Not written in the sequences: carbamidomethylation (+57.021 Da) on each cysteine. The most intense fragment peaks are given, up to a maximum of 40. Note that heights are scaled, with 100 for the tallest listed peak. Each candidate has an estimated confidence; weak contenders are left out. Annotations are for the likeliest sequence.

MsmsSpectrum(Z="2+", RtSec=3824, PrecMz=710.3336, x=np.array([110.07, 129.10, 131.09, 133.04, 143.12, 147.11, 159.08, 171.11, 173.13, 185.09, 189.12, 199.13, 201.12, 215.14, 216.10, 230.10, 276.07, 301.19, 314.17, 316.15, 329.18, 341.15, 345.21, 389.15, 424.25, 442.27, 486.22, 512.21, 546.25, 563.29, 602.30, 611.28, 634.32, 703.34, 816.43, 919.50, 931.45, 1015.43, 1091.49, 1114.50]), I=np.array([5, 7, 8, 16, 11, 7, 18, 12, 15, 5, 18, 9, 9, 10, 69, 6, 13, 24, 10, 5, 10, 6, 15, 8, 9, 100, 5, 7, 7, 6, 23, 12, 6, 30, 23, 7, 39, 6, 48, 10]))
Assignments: 345.21 y3 | 442.27 y4 | 602.30 y5 | 703.34 y6 | 816.43 y7 | 931.45 y8 | 1091.49 y9 | 546.25 y9^2 | 159.08 b2 | 216.10 b3 | 329.18 b4 | 301.19 a4 | 215.14 int LT | 276.07 int CD | 389.15 int LCD | 133.04 Imm-C(cam)
Possible identities:
- TGGLCDLTCPPTK 99%
Modified residues: only the fixed ones
Elemental formula: C58H98N16O21S2
Monoisotopic mass: 1418.6534 Da
Bond coverage: 9 of 12
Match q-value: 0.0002
Protein: Mucin-5B (MUC5B, Q9HC84)
Protein positions: 5351-5363
Taxon: Homo sapiens
Measured neutral mass: 1418.653 Da
Cleavage: one end was not made by the enzyme
Order taken from the database: T1-G2, P11-K13

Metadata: Origin (species): Homo sapiens. Conditions of this sample: material: saliva. Cleavage enzyme: trypsin. MS instrument: Q Exactive.